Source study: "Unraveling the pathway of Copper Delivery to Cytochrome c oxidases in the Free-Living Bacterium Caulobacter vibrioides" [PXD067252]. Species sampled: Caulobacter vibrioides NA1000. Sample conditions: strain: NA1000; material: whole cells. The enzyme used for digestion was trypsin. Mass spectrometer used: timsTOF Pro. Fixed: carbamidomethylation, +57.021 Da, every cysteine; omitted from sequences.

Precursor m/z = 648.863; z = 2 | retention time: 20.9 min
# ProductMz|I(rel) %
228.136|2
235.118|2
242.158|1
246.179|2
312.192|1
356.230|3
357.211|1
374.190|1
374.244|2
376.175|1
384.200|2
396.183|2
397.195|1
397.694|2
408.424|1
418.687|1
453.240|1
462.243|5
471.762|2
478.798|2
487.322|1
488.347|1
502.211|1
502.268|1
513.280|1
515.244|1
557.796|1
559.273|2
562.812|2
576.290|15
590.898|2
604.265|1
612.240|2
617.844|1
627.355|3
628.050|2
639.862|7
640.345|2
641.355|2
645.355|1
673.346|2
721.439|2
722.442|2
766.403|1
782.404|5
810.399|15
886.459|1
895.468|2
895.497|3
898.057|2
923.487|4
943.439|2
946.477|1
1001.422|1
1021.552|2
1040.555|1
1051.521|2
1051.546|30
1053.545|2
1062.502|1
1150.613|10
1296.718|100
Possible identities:
1) RTFGNPHIQVK (very strong)
Molecular formula: C58H93N19O15; Matched intensity: 77%; Bonds covered: 7 of 10; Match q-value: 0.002; Protein: DUF3126 domain-containing protein (CCNA_02732, A0A0H3C9V5); Species: Caulobacter vibrioides; Stretches of unproven order: R1-G4
Peak assignments: y_2 (246.179) | y_3 (374.244) | y_4 (487.322) | y_6 (721.439) | b_4 (462.243) | b_5 (576.290) | b_6 (673.346) | b_7 (810.399) | b_8 (923.487) | b_9 (1051.546) | b_10 (1150.613) | y_3-H2O (356.230) | y_3-NH3 (357.211) | b_5-NH3 (559.273) | b_7-NH3++ (397.195) | b_8-H2O++ (453.240) | a_7 (782.404) | a_8 (895.497) | precursor-H2O++ (639.862) | precursor-NH3++ (640.345) | precursor (1296.718)